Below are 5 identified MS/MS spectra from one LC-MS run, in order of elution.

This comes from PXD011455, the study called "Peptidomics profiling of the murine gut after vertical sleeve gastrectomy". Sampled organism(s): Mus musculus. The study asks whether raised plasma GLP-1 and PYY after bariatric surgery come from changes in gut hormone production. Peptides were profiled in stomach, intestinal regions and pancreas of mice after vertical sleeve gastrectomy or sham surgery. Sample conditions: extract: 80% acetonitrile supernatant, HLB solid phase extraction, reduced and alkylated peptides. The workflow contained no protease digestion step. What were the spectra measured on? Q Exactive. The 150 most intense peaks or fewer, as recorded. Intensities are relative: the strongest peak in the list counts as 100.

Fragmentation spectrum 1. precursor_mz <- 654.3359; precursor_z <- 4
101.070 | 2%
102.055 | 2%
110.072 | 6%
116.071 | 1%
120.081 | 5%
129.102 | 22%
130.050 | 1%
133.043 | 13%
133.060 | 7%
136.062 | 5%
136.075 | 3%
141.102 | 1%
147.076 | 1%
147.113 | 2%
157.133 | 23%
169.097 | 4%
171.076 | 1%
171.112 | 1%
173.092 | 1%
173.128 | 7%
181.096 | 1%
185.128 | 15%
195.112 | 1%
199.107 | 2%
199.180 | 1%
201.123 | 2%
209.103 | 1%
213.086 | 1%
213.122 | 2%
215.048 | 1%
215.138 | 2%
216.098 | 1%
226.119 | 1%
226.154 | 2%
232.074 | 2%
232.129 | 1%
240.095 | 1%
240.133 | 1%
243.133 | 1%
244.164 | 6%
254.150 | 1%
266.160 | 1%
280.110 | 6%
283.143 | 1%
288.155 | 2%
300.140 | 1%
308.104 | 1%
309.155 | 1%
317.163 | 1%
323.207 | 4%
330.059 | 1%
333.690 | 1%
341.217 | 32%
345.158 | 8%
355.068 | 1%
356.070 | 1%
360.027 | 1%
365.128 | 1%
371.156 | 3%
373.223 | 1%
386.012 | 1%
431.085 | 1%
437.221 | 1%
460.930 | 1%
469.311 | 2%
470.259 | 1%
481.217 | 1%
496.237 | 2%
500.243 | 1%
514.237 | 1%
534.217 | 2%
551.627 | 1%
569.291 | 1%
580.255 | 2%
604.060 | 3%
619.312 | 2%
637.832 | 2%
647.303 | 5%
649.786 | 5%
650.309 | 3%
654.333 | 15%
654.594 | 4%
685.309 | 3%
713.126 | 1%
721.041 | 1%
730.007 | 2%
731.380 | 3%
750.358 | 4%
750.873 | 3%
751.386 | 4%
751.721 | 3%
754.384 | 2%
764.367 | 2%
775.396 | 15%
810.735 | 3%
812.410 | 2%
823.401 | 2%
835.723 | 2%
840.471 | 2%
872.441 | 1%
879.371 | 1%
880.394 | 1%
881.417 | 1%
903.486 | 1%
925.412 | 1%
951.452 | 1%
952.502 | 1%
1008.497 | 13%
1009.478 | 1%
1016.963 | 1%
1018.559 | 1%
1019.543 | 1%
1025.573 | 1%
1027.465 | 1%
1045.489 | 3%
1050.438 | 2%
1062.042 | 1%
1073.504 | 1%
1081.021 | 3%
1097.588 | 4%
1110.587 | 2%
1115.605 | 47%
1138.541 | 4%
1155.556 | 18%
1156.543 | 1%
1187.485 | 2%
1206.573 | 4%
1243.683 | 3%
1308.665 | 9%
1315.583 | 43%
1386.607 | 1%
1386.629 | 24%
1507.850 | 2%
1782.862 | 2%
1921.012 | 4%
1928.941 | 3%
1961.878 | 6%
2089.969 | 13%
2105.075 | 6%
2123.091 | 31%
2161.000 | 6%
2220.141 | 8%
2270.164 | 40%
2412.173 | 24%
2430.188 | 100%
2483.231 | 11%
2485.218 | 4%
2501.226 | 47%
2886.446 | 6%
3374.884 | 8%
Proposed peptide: LAC[+57.0215]FGTQREGNHKPGTDYLKPPK
Probability correct: 0.99
Other possibilities: none close
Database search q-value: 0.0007; Observed mass: 2613.314 Da
Assignments: 101.070 = Imm-Q, 102.055 = Imm-E, 110.072 = Imm-H, 120.081 = Imm-F, 129.102 = y1-H2O, 133.043 = Imm-C(cam), 136.075 = Imm-Y, 147.113 = y1, 157.133 = a2, 171.112 = y3²⁺, 185.128 = b2, 195.112 = PP internal, 226.154 = y2-H2O, 232.074 = AC[+57.0215] internal, 244.164 = y2, 266.160 = HK internal, 280.110 = C[+57.0215]F-CO internal, 308.104 = C[+57.0215]F internal, 317.163 = a3, 323.207 = y3-H2O, 341.217 = y3, 345.158 = b3, 365.128 = C[+57.0215]FG internal, 371.156 = PGTD internal, 437.221 = GNHK internal, 469.311 = y4, 534.217 = PGTDY internal, 647.303 = PGTDYL internal, 654.333 = precursor⁴⁺, 750.358 = b13²⁺, 810.735 = y21³⁺, 823.401 = b22³⁺, 1016.963 = b18²⁺, 1018.559 = y9, 1045.489 = b9-H2O, 1062.042 = y19²⁺, 1073.504 = b19²⁺, 1097.588 = y10-H2O, 1115.605 = y10, 2105.075 = y19-H2O, 2123.091 = y19, 2270.164 = y20, 2412.173 = y21-H2O, 2430.188 = y21, 2483.231 = y22-H2O, 2501.226 = y22

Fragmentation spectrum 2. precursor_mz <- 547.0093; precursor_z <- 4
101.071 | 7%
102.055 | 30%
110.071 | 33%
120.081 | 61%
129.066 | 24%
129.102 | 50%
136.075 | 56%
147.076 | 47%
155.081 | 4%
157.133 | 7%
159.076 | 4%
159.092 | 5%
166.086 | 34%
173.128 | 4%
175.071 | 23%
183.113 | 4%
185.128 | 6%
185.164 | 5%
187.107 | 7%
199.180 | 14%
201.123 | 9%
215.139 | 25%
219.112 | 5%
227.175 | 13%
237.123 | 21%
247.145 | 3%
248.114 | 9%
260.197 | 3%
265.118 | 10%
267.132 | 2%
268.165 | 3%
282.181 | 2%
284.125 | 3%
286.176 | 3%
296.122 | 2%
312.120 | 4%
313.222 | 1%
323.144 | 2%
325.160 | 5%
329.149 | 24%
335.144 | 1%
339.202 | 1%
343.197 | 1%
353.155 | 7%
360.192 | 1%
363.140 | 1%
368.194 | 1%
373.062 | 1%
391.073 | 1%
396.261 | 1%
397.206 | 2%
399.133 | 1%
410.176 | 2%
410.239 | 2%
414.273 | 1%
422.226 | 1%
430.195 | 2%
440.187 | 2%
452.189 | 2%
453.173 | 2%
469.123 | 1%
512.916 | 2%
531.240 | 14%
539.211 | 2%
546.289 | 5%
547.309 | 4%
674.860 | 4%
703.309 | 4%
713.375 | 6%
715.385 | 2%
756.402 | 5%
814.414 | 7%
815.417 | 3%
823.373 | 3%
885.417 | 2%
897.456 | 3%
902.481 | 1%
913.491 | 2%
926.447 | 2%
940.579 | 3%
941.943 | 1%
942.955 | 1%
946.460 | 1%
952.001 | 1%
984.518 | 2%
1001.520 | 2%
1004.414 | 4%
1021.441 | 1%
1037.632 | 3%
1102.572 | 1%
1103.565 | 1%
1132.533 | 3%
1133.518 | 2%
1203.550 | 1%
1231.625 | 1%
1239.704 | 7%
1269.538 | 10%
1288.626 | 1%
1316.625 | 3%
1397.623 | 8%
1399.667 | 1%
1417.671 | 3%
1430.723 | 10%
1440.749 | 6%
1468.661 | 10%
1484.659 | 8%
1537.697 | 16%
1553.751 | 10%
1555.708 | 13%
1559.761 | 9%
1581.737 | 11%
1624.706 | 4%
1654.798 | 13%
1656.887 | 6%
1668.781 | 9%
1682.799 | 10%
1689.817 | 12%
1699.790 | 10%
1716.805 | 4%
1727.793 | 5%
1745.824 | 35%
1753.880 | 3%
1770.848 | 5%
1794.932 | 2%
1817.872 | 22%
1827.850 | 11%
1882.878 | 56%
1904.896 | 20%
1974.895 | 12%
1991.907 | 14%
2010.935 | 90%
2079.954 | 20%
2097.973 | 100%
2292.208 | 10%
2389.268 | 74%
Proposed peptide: SSGAHGEEGSARMWKALTYF
Probability correct: 0.90
Other possibilities: none close
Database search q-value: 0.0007; Observed mass: 2184.008 Da
Assignments: 101.071 = GA-CO internal, 102.055 = Imm-E, 110.071 = Imm-H, 120.081 = Imm-F, 129.066 = GA internal, 136.075 = Imm-Y, 147.076 = a2, 157.133 = AL-CO internal, 159.076 = SA internal, 159.092 = Imm-W, 166.086 = y1, 175.071 = b2, 185.128 = AL internal, 215.139 = LT internal, 237.123 = TY-CO internal, 265.118 = TY internal, 268.165 = ALT-H2O internal, 286.176 = ALT internal, 313.222 = KAL internal, 323.144 = GAHG internal, 329.149 = y2, 353.155 = SGAH internal, 430.195 = y3, 440.187 = b5, 453.173 = HGEE internal, 941.943 = y16²⁺, 1430.723 = y12, 1559.761 = y13, 1745.824 = y15, 1882.878 = y16, 2010.935 = y18, 2079.954 = y19-H2O, 2097.973 = y19

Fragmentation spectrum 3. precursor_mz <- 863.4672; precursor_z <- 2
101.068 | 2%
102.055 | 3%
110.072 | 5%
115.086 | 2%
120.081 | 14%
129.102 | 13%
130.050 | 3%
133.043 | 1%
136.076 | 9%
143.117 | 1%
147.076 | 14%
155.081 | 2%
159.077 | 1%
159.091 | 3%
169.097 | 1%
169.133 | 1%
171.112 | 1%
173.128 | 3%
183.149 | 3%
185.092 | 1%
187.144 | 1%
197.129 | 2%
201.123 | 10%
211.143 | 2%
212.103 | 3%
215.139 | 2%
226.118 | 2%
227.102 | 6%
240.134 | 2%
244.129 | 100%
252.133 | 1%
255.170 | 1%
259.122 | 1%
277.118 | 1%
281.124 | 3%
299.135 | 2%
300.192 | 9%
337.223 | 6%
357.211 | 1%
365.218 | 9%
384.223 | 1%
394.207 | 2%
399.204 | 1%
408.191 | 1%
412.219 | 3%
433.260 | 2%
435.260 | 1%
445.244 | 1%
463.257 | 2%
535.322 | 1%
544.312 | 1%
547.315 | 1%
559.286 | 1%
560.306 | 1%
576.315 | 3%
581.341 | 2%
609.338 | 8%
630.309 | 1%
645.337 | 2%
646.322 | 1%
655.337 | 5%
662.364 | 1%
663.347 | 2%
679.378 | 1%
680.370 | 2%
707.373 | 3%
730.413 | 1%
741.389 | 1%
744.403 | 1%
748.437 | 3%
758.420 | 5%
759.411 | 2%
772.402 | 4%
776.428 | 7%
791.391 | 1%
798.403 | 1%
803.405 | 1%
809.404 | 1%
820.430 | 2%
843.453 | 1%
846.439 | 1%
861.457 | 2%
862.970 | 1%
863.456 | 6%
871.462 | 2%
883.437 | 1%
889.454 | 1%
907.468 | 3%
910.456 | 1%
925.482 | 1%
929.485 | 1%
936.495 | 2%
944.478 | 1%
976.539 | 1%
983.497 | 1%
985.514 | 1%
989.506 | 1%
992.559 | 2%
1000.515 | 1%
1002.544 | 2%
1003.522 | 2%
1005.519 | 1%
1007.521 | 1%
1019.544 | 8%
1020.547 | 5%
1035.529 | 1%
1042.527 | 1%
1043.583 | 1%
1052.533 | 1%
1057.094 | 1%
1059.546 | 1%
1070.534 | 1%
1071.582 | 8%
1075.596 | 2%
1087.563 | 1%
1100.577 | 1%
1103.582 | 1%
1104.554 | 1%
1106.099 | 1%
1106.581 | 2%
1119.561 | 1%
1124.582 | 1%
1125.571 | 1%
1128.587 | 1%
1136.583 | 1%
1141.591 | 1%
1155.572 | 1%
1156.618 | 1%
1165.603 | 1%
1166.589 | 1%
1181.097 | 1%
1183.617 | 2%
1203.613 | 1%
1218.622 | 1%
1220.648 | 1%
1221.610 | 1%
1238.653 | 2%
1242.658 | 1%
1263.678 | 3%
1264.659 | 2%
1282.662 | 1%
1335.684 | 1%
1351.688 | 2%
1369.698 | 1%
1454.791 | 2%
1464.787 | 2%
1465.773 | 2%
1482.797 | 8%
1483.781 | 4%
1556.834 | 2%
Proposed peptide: SLVYPFPGPIPNSLPQ
Probability correct: 0.99
Other possibilities: none close
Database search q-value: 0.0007; Observed mass: 1724.920 Da
Assignments: 120.081 = Imm-F, 130.050 = y1-NH3, 136.076 = Imm-Y, 147.076 = y1, 155.081 = PG internal, 173.128 = a2, 183.149 = PI-CO internal, 201.123 = b2, 211.143 = PI internal, 212.103 = PN internal, 226.118 = y2-H2O, 227.102 = y2-NH3, 244.129 = y2, 252.133 = PGP internal, 281.124 = PNS-H2O internal, 299.135 = PNS internal, 300.192 = b3, 357.211 = y3, 365.218 = PGPI internal, 399.204 = PFPG internal, 408.191 = YPF internal, 412.219 = IPNS internal, 435.260 = a4, 445.244 = b4-H2O, 463.257 = b4, 560.306 = b5, 576.315 = PGPIPN internal, 609.338 = PFPGPI internal, 655.337 = y6, 679.378 = a6, 707.373 = b6, 843.453 = b8-H2O, 861.457 = b8, 863.456 = precursor²⁺, 1019.544 = y10, 1020.547 = y10 iso1, 1043.583 = a10, 1071.582 = b10, 1263.678 = y12, 1264.659 = b12-H2O, 1282.662 = b12, 1351.688 = b13-H2O, 1369.698 = b13, 1464.787 = b14-H2O, 1482.797 = b14

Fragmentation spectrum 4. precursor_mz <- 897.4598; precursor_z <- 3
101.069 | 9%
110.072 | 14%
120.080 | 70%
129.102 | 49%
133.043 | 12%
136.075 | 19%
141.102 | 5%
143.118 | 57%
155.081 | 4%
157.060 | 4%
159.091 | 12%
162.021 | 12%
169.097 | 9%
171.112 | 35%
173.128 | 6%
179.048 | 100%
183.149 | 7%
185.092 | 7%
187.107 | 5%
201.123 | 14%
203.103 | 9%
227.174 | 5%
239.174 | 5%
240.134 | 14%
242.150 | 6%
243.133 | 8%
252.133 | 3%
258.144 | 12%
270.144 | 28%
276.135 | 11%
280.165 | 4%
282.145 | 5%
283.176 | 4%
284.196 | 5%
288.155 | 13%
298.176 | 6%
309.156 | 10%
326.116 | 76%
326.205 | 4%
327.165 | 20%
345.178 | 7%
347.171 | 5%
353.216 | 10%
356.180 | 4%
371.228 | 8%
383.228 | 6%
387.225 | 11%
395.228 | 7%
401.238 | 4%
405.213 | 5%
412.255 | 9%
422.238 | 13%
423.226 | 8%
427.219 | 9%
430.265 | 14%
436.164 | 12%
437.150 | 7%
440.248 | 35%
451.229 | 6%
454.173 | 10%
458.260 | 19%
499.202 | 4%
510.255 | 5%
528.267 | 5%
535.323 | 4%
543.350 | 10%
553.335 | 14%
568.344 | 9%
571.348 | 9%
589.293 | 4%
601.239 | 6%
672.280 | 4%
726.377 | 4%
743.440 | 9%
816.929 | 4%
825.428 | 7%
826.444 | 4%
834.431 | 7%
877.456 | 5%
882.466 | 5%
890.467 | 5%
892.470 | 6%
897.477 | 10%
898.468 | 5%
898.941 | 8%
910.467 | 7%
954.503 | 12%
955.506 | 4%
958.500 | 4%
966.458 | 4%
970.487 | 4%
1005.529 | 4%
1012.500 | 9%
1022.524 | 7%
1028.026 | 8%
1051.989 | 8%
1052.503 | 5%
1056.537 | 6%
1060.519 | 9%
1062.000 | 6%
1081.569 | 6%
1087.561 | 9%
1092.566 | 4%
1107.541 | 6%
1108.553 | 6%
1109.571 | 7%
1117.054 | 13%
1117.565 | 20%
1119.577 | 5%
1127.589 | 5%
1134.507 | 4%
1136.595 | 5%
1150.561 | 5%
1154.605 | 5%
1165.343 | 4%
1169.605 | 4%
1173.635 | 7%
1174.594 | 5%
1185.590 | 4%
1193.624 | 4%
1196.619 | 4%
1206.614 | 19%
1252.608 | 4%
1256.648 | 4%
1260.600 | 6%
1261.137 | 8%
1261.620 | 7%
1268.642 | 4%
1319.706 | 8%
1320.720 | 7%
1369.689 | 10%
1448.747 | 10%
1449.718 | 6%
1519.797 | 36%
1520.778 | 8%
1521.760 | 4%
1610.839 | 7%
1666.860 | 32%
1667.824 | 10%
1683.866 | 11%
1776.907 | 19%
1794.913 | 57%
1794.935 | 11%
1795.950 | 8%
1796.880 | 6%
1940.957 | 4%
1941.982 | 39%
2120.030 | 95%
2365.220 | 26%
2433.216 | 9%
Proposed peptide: GLSSLLPSLETWKQHVLEAFQFC[+57.0215]
Probability correct: 0.90
Other possibilities: none close
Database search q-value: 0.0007; Observed mass: 2689.358 Da
Assignments: 101.069 = Imm-Q, 110.072 = Imm-H, 120.080 = Imm-F, 133.043 = Imm-C(cam), 143.118 = a2, 159.091 = Imm-W, 171.112 = b2, 173.128 = LS-CO internal, 179.048 = y1, 185.092 = PS internal, 201.123 = LS internal, 227.174 = LL internal, 240.134 = b3-H2O, 243.133 = LE internal, 258.144 = b3, 270.144 = LSS-H2O internal, 276.135 = FQ internal, 280.165 = LPS-H2O internal, 288.155 = LSS internal, 298.176 = LPS internal, 326.116 = y2, 327.165 = b4-H2O, 345.178 = b4, 347.171 = AFQ internal, 401.238 = LSSL internal, 427.219 = PSLE internal, 430.265 = a5, 436.164 = y3-H2O, 437.150 = y3-NH3, 440.248 = b5-H2O, 454.173 = y3, 458.260 = b5, 528.267 = PSLET internal, 543.350 = a6, 553.335 = b6-H2O, 571.348 = b6, 601.239 = y4, 672.280 = y5, 1051.989 = y17-NH3²⁺, 1060.519 = y17²⁺, 1117.054 = y18²⁺, 1117.565 = y18²⁺ iso1, 1256.648 = b22²⁺, 2120.030 = y17, 2365.220 = b21, 2433.216 = y20

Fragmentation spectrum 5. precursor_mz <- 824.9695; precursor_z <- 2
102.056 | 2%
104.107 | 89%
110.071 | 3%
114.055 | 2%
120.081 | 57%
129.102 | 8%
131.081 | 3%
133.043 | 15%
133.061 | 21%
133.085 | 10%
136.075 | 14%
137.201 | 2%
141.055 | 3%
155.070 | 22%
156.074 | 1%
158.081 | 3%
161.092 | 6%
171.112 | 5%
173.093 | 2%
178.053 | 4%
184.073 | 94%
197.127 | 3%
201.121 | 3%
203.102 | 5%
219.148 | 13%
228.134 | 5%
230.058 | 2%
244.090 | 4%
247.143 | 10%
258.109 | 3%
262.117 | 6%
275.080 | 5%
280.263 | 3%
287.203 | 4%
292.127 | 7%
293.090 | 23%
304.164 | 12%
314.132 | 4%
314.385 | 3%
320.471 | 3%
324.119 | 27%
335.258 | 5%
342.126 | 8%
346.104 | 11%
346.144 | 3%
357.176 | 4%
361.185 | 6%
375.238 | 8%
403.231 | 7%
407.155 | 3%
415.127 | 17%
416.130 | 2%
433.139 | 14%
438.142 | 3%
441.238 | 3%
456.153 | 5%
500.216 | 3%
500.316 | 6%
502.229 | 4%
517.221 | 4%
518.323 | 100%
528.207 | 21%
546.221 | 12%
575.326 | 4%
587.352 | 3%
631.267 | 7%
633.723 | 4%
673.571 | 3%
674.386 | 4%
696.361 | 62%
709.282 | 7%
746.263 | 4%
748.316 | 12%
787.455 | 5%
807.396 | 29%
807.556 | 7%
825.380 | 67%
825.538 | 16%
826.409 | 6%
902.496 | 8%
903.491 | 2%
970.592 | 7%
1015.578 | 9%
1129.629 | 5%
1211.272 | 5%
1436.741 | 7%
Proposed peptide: VFGVVTAIDLLNFVAA
Probability correct: 0.90
Other possibilities: none close
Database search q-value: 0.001; Observed mass: 1647.924 Da
Assignments: 120.081 = Imm-F, 161.092 = y2, 219.148 = a2, 247.143 = b2, 304.164 = b3, 375.238 = a4, 403.231 = b4, 674.386 = b7, 902.496 = b9, 1015.578 = b10, 1129.629 = y11-H2O